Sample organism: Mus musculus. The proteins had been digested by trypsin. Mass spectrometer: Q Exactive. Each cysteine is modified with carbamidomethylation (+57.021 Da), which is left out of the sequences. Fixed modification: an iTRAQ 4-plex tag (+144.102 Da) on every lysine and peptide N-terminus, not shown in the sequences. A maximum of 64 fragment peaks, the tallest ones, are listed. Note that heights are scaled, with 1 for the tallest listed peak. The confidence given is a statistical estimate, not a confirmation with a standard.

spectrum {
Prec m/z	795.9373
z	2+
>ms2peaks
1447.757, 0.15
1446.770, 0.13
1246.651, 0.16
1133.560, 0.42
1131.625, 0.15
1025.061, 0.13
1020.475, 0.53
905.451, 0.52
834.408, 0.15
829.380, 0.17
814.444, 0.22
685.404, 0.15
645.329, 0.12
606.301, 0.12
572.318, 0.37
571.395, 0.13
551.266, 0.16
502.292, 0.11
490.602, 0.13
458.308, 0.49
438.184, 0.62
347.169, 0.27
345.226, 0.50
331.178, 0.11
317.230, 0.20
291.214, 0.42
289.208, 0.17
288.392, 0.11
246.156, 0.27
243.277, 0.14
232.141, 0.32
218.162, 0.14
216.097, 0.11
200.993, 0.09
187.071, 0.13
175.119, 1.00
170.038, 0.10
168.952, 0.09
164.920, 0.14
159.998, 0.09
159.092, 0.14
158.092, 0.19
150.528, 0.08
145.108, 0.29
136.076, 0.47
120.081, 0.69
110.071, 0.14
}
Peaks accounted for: y1 = 175.119 | y5 = 606.301 | y7 = 834.408 | y8 = 905.451 | y9 = 1020.475 | y10 = 1133.560 | y11 = 1246.651 | b1 = 232.141 | b2 = 345.226 | b3 = 458.308 | b4 = 571.395 | y1-NH3 = 158.092 | a2 = 317.230 | internal N(+0.98)A = 187.071 | tag ion = 145.108
Assignment: SLLIN(+0.98)AVEASCIR (very high, 99%)
Modifications: deamidation on N5 | Elemental formula: C65[13C]3H119N18[15N]O22S | Error: +2.0 ppm | Explained intensity: 45% | Bond coverage: 8 of 12 | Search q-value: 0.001 | Neutral mass: 1589.860 Da